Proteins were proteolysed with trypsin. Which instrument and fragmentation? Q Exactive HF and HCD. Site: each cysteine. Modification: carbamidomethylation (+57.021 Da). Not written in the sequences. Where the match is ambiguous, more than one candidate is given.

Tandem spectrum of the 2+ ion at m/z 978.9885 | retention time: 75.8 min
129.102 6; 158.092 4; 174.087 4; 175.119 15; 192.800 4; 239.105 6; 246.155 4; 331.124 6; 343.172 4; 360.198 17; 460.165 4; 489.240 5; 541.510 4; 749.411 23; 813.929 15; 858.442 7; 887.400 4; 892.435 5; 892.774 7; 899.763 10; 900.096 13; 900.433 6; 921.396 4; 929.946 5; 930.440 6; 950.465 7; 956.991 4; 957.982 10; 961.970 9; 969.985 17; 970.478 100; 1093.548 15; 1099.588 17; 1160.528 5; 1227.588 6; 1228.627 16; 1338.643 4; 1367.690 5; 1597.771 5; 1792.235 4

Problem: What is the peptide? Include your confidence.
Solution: NSEELREGAIQQLENAR, high

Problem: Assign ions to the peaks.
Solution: 175.119 (y1), 246.155 (y2), 360.198 (y3), 489.240 (y4), 858.442 (y7), 1099.588 (y10), 1228.627 (y11), 749.411 (y13++), 813.929 (y14++), 331.124 (b3), 460.165 (b4), 1227.588 (b11), 1597.771 (b14), 158.092 (y1-NH3), 343.172 (y3-NH3), 1367.690 (y12-NH3), 174.087 (a2), 969.985 (precursor-H2O++), 970.478 (precursor-NH3++)

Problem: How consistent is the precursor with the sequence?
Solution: The error is -1.9 ppm, given a calculated m/z of 978.9903.